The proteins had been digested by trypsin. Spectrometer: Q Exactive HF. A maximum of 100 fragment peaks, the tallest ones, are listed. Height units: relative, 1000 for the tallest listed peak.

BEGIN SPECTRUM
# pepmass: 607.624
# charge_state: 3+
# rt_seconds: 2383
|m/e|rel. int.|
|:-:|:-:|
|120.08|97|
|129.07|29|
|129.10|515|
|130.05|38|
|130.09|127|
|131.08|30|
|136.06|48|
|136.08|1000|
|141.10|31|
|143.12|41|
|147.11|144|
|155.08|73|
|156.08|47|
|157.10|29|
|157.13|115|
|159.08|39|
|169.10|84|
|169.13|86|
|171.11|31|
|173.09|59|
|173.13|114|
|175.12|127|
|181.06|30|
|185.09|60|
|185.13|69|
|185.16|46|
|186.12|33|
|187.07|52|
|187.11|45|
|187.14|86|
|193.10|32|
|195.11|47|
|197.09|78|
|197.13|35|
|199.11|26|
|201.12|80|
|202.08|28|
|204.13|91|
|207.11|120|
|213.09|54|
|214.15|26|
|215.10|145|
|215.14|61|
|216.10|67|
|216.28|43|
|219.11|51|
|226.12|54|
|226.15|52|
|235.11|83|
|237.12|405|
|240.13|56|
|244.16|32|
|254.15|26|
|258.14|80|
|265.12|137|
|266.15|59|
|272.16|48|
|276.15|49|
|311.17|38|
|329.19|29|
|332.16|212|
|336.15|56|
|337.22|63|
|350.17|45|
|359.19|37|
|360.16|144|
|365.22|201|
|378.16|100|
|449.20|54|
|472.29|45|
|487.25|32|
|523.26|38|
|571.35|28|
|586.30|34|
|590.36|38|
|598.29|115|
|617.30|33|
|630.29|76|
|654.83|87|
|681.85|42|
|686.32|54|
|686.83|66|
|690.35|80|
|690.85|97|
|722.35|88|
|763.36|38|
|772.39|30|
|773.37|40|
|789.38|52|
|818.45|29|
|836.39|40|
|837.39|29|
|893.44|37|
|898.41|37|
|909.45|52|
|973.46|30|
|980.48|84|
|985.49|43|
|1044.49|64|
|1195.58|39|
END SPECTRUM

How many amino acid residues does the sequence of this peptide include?
Length: 15 residues.

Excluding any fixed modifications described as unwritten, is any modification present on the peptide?
Yes. Reportable: acetylation on the N-terminus and oxidation on M13.

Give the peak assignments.
147.11 -> y1 +K; 276.15 -> y2 +E; 836.39 -> y6; 973.46 -> y7 +H; 1044.49 -> y8 +A; 630.29 -> y10++ +SQ; 686.83 -> y11++ +L; 722.35 -> y12++ +A; 215.10 -> b2 +(ac)-AT; 378.16 -> b3 +Y; 449.20 -> b4 +A; 985.49 -> b9; 773.37 -> b13++; 129.10 -> y1-H2O; 130.09 -> y1-NH3; 258.14 -> y2-H2O; 359.19 -> y3-CH4SO; 487.25 -> y4-CH4SO; 772.39 -> y6-CH4SO; 909.45 -> y7-CH4SO; 980.48 -> y8-CH4SO; 1195.58 -> y10-CH4SO; 598.29 -> y10-CH4SO++; 654.83 -> y11-CH4SO++; 690.35 -> y12-CH4SO++; 197.09 -> b2-H2O; 360.16 -> b3-H2O; 187.11 -> a2; 350.17 -> a3; 254.15 -> int(ALS-H2O); 272.16 -> int(ALS); 336.15 -> int(TYA); 136.08 -> imm. Y; 690.85 -> y12-CH4SO++ iso1

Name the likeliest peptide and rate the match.
* (ac)-ATYALSQAHREQM(ox)EK [almost certain, 99%]

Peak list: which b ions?
b2, b3, b4, b9 and b13.

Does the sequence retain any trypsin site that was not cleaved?
Count: 1. Location: after R10.